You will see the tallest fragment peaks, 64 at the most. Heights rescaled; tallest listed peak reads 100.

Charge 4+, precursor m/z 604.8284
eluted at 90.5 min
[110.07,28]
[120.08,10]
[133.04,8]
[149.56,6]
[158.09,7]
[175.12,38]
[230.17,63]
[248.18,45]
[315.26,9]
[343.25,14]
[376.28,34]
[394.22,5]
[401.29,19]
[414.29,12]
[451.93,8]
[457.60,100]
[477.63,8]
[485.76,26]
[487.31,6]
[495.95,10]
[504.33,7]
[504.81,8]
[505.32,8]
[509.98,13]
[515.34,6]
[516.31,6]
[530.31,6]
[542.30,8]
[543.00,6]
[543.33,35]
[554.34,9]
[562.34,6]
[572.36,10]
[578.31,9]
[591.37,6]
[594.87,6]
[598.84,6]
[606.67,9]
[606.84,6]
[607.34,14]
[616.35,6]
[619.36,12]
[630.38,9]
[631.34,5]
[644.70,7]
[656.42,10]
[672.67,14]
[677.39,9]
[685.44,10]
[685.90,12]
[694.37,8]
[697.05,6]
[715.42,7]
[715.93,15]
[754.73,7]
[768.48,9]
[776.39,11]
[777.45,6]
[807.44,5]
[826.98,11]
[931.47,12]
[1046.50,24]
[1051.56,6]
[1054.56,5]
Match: (+229.16)-IAELC(+57.02)DDPK(+229.16)ERDDILR
Estimated probability: 99%
Error: +0.5 ppm | Cleavages seen: 11 of 15 | Measured neutral mass: 2415.284 Da | Residues the ladder does not order: C5-D6, P8-E10
Fragment assignments:
ion	m/z
y9^3	457.60
cleaved tag	230.17
y1	175.12
b3	543.33
b7	1046.50
y3	401.29
b1	343.25
b13^3	672.67
y9^2	685.90
b2	414.29
b6	931.47
b4	656.42
y10^3	495.95
y9-NH3^2	677.39
a1	315.26
imm(C(cam))	133.04
y1-NH3	158.09
y4	516.31
int. K(+229.16)E	487.31
a3	515.34
y5	631.34
y6^2	394.22

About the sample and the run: Species: Sus scrofa domesticus. Sample conditions: strain: Large White; material: myocardial tissue. The peptides result from digestion with trypsin. MS/MS on Orbitrap Fusion, fragmentation by HCD.